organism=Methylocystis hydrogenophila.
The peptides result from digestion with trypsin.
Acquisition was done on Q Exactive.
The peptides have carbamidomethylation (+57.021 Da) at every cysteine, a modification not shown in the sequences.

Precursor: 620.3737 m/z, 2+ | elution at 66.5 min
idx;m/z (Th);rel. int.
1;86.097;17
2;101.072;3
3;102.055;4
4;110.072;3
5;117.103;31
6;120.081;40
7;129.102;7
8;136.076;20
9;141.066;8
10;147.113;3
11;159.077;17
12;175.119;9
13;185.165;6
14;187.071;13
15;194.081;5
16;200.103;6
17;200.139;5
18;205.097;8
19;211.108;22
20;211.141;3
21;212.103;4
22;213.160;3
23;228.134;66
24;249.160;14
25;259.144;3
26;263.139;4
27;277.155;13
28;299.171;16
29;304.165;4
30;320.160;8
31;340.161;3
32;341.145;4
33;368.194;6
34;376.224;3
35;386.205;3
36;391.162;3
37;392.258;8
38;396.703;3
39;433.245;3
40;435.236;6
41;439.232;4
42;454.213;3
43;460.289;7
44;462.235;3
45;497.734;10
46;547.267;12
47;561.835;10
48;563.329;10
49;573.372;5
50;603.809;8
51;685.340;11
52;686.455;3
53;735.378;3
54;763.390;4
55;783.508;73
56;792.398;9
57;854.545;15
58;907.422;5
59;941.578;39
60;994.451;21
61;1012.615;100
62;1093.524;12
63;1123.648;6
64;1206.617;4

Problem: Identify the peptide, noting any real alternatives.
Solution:
1. VQASAPLITIAR 0.99

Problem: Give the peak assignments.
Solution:
86.097: Imm-L/I
101.072: Imm-Q
141.066: internal AS-H2O
159.077: internal AS
175.119: y1
200.103: internal QA
200.139: a2
211.108: b2-NH3
228.134: b2
299.171: b3
368.194: b4-H2O
386.205: b4
392.258: y7^2
439.232: b5-H2O
460.289: y4
561.835: y11-H2O^2
573.372: y5
686.455: y6
783.508: y7
854.545: y8
941.578: y9
1012.615: y10
1123.648: y11-NH3

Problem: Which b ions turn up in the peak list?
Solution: b2, b3 and b4.

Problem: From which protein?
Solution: Efflux RND transporter periplasmic adaptor subunit (EHO51_03220, A0A3G8MAC8, Methylocystis rosea), residues 228 to 239 (shared; other genes: 1).